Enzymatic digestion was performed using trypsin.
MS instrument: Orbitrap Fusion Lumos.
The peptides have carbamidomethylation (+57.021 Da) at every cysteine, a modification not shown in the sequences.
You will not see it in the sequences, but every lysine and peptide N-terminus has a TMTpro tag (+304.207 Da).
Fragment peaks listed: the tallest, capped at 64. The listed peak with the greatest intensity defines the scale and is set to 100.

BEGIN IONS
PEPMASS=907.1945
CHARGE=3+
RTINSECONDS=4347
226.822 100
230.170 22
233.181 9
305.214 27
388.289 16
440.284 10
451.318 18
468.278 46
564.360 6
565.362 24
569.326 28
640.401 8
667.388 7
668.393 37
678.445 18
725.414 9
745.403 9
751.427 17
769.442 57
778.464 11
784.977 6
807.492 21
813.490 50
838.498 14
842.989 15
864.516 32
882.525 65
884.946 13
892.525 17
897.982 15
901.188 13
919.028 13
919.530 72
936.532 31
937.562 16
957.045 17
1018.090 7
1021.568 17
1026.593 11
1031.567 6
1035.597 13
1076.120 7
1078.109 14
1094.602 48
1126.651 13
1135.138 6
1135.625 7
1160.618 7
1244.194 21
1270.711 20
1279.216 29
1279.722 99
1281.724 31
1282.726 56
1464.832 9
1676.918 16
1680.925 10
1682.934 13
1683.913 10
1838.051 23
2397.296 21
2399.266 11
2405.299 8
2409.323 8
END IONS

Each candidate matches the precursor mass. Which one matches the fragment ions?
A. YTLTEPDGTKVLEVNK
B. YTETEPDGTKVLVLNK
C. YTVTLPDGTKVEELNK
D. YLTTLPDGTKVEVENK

Choice C (YTVTLPDGTKVEELNK). Count the b and y ions that match: 8 for A, 10 for B, 25 for C and 7 for D.

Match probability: 99%
Annotated peaks: 919.530 [y11(2+)]; 882.525 [b5]; 769.442 [b4]; 813.490 [y9(2+)]; 1094.602 [b7]; 468.278 [b1]; 668.393 [b3]; 864.516 [b5-H2O]; 936.532 [y5]; 569.326 [b2]; 305.214 [tag ion]; 565.362 [y2]; 1838.051 [y11]; 807.492 [y4]; 451.318 [y1]; 678.445 [y3]; 892.525 [b11(2+)]; 751.427 [b4-H2O]; 1021.568 [b13(2+)]; 957.045 [b12(2+)]; 842.989 [b10(2+)]; 1078.109 [b14(2+)]; 901.188 [parent-H2O(3+)]; 1126.651 [y15(2+)]; 1035.597 [y6]; 1026.593 [y13(2+)]; 440.284 [a1]; 640.401 [a3]; 1076.120 [y14(2+)]; 1018.090 [y13-NH3(2+)]; 1135.138 [b15(2+)]; 784.977 [y8(2+)]